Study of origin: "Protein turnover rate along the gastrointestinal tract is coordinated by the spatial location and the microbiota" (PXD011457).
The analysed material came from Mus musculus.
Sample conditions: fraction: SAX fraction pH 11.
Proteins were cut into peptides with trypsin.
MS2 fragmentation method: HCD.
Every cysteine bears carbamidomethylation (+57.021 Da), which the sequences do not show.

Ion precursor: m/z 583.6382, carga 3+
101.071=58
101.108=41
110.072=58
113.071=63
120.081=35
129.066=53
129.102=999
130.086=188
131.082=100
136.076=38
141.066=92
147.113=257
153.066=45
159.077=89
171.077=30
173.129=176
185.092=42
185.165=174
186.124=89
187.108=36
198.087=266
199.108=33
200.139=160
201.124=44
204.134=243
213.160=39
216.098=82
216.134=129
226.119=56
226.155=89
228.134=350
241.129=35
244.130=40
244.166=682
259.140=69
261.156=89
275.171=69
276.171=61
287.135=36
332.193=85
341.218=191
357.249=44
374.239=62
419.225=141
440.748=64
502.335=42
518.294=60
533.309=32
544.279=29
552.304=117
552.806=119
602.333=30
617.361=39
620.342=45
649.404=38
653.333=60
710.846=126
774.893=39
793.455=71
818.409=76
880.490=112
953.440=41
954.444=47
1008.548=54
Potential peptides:
#1 ISKDSDCRAVVVSGAGK (99%)
Modified residues: only the fixed ones | Chemical formula: C71H125N23O26S | Calculated monoisotopic mass: 1747.8887 Da | Precursor error: +2.3 ppm | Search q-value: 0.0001 | From protein: Delta(3,5)-Delta(2,4)-dienoyl-CoA isomerase, mitochondrial (Ech1, O35459) | Protein's organism: Mus musculus | Neutral mass: 1747.893 Da
Peak assignments: {"imm. K": 101.108, "y1-H2O": 129.102, "y1-NH3": 130.086, "y1": 147.113, "a2": 173.129, "y2-H2O": 186.124, "y2-NH3": 187.108, "internal SGA-H2O": 198.087, "b2": 201.124, "y2": 204.134, "internal SGA": 216.098, "internal VSG-H2O": 226.119, "internal VSG": 244.130, "y3": 275.171, "y4": 332.193, "y5": 419.225, "y6": 518.294, "y11++": 552.304, "y11++ 13C": 552.806, "y7": 617.361, "y13++": 653.333, "y14++": 710.846, "y15++": 774.893, "y16++": 818.409}